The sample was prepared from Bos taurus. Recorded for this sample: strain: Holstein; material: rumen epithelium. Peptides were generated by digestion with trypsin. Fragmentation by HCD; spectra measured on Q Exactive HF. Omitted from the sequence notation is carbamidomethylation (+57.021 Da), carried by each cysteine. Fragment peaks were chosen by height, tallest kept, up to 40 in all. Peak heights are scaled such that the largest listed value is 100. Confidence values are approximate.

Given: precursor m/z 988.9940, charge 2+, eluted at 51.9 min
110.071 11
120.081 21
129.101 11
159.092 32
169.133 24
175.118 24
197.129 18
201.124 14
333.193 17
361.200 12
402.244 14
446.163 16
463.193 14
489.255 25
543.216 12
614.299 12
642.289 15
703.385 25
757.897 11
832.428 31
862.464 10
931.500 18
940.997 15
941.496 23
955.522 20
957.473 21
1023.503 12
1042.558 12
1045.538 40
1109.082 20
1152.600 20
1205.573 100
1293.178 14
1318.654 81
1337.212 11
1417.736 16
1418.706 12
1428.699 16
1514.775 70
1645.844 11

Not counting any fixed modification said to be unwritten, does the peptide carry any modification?
No modifications to list.

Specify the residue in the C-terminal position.
R (arginine).

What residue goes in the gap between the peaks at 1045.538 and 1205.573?
The two peaks differ by 160.035; this matches cysteine (C) with carbamidomethylation, residue mass 160.031.

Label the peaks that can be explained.
y1+ 175.12; y2+ 361.20; y3+ 489.26; y5+ 703.39; y6+ 832.43; y7+ 931.50; y8+ 1045.54; y9+ 1205.57; y10+ 1318.65; y11+ 1417.74; y12+ 1514.78; y12++ 757.90; b4+ 463.19; b4-NH3+ 446.16; b5-NH3+ 543.22; b6-NH3+ 642.29; int(PV-CO) 169.13; int(PV) 197.13; immonium F 120.08; immonium W 159.09

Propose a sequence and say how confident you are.
FSNNPVLCNVETIQWR
Estimated probability: 0.90
Other candidates: none

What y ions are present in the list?
y1, y2, y3, y5, y6, y7, y8, y9, y10, y11 and y12.

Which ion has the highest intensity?
The annotation at m/z 1205.573 is y9+, which stands for the last 9 residues (CNVETIQWR), charge 1+.